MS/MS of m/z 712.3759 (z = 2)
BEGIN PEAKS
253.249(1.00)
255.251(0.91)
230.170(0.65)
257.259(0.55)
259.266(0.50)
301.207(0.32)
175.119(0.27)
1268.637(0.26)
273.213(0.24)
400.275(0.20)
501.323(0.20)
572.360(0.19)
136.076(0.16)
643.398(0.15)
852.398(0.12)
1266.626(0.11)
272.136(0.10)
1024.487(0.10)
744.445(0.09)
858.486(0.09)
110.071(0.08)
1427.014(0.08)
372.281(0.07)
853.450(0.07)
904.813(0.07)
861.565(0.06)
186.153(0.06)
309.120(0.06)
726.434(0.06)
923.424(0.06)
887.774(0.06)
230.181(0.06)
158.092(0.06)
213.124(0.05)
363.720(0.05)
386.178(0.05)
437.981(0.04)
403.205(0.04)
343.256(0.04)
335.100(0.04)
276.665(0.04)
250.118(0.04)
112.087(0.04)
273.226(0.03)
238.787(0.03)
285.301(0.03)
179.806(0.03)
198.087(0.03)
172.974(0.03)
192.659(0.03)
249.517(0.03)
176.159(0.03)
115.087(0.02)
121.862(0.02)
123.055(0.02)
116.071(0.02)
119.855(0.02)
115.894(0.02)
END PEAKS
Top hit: (+229.16)-AVTAATNYNNR (prob. 0.99)
PTMs: a TMT 6/10/11-plex tag on the N-terminus | Molecular formula: C57[13C]4H99N18[15N]O20 | Calculated mass: 1422.7418 Da | Intensity explained: 41% | Bonds covered: 9 of 10 | Measured neutral mass: 1422.737 Da | Order not shown by the fragments: none
Fragment ions: imm(R-NH3) = 112.087; imm(Y) = 136.076; y1-NH3 = 158.092; y1 = 175.119; whole tag = 230.170; y2-NH3 = 272.136; a1 = 273.213; b1 = 301.207; a2 = 372.281; y3-NH3 = 386.178; b2 = 400.275; y3 = 403.205; b3 = 501.323; b4 = 572.360; b5 = 643.398; b6-H2O = 726.434; b6 = 744.445; y7 = 852.398; b7 = 858.486; y8 = 923.424; y9 = 1024.487

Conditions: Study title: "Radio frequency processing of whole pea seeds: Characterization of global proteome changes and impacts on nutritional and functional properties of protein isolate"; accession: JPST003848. The material is from Lathyrus oleraceus subsp. oleraceus. Experimental condition: material: seed protein isolate. Cleaved with trypsin. Instrument = Q Exactive.